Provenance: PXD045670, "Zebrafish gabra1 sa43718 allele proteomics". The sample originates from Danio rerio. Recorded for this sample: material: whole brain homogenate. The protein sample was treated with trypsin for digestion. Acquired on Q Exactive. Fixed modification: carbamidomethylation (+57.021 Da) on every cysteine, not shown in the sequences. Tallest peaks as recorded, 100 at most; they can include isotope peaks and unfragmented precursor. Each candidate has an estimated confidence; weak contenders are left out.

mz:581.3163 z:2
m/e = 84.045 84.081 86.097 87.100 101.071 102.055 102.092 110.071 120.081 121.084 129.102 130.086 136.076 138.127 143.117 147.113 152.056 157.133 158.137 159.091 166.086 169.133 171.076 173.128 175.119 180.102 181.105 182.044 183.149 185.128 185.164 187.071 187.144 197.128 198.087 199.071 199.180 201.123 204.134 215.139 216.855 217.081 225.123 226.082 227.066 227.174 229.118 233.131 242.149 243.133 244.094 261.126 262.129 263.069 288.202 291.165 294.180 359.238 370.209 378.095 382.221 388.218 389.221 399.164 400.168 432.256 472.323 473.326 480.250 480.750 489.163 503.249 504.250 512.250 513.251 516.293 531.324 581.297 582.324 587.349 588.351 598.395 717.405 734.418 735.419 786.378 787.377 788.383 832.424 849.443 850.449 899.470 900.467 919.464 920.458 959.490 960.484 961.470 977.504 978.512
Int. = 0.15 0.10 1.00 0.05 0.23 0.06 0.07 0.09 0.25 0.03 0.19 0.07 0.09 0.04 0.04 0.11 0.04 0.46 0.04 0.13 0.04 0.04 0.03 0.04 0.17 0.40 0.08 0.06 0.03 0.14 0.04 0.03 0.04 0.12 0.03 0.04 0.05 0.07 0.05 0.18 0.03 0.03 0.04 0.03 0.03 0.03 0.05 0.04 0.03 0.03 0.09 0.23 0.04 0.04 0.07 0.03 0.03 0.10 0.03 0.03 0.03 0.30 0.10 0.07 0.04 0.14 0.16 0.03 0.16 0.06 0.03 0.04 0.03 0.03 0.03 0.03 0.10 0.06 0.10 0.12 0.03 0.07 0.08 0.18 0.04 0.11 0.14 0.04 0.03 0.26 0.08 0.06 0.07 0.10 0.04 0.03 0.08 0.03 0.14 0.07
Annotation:
* 175.119 = y1 +R
* 288.202 = y2 +L
* 359.238 = y3 +A
* 472.323 = y4 +L
* 587.349 = y5 +D
* 294.180 = y5²⁺
* 734.418 = y6 +F
* 849.443 = y7 +D
* 977.504 = y8 +Q
* 185.128 = b2 +AL
* 832.424 = y7-NH3
* 959.490 = y8-H2O
* 960.484 = y8-NH3
* 480.250 = y8-H2O²⁺
* 157.133 = a2
* 201.123 = internal DL-CO
* 229.118 = internal DL
* 242.149 = internal LQ
* 244.094 = internal QD
* 84.045 = Imm-Q-NH3
* 86.097 = Imm-L/I
* 101.071 = Imm-Q
* 120.081 = Imm-F
* 87.100 = Imm-L/I iso1
* 121.084 = Imm-F iso1
* 158.137 = a2 iso1
* 473.326 = y4 iso1
* 480.750 = y8-H2O²⁺ iso1
* 588.351 = y5 iso1
* 735.419 = y6 iso1
* 850.449 = y7 iso1
* 978.512 = y8 iso1
Candidate: ALQDFDLALR
Confidence: 99%
Mods: none
Formula: C52H84N14O16
Monoisotopic mass: 1160.6190 Da
Precursor mass error: -0.8 ppm
Share of listed intensity explained: 48%
Cleavages seen: 8 of 9
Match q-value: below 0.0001
Residues the ladder does not order: A1-L2